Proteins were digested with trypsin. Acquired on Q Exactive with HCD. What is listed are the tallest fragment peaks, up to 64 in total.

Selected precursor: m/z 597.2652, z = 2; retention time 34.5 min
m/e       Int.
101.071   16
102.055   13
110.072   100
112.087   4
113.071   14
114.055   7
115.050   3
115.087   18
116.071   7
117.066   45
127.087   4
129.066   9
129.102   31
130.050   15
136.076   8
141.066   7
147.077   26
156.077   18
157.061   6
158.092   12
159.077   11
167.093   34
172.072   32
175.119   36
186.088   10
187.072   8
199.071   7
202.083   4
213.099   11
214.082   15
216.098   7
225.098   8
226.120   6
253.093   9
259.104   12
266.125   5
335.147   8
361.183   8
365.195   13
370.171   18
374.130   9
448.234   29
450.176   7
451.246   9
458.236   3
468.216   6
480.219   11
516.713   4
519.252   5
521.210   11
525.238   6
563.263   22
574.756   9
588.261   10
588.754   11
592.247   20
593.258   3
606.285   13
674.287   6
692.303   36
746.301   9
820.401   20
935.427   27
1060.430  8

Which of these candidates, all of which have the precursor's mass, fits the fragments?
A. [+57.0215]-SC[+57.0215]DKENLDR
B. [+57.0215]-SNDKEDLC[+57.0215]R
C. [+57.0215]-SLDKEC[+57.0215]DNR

B = [+57.0215]-SNDKEDLC[+57.0215]R.

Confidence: 0.90
Assigned peaks: {"imm E": 102.06, "imm R-NH3": 112.09, "a1+": 117.07, "y1-NH3+": 158.09, "y1+": 175.12, "b2+": 259.10, "y2+": 335.15, "b3+": 374.13, "y3+": 448.23, "y7++": 468.22, "y8++": 525.24, "y4+": 563.26, "precursor-H2O++": 588.26, "precursor-NH3++": 588.75, "y5-H2O+": 674.29, "y5+": 692.30, "b6+": 746.30, "y6+": 820.40, "y7+": 935.43}